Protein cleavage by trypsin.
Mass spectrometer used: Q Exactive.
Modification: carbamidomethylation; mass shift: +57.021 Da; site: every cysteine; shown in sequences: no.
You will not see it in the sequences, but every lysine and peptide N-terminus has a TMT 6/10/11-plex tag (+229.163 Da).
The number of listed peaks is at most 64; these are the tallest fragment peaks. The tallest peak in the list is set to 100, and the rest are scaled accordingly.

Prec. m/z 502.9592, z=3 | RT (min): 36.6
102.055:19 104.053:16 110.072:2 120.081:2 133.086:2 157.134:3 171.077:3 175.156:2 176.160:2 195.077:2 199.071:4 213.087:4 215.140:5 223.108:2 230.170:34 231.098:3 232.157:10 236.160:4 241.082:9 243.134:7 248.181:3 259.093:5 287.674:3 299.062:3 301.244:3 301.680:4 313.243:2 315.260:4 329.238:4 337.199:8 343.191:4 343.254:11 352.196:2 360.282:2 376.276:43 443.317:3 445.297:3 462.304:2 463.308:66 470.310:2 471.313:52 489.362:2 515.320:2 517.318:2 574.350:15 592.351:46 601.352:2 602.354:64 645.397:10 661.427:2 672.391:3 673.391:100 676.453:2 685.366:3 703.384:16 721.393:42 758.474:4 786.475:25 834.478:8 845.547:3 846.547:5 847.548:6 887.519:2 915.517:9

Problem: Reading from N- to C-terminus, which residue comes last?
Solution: K (lysine).

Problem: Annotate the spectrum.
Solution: y1 at 376.276 | y2 at 463.308 | y2^2+ at 232.157 | y3 at 592.351 | y4 at 721.393 | y5 at 834.478 | b1 at 343.254 | b2 at 471.313 | b3 at 602.354 | b4 at 673.391 | b5 at 786.475 | b6 at 915.517 | y2-18 at 445.297 | y3-18^2+ at 287.674 | y4-18 at 703.384 | y4-18^2+ at 352.196 | a1 at 315.260 | a2 at 443.317 | a4 at 645.397 | a6 at 887.519 | int. IE-28 at 215.140 | int. EE-28 at 231.098 | int. EE-18 at 241.082 | int. IE at 243.134 | int. EE at 259.093 | immonium E at 102.055 | immonium M at 104.053 | intact tag at 230.170

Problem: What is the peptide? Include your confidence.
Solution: LQMAIEESK, 99%

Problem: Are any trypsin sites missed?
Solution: Missed sites: 0.

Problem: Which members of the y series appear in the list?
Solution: y1, y2, y3, y4 and y5.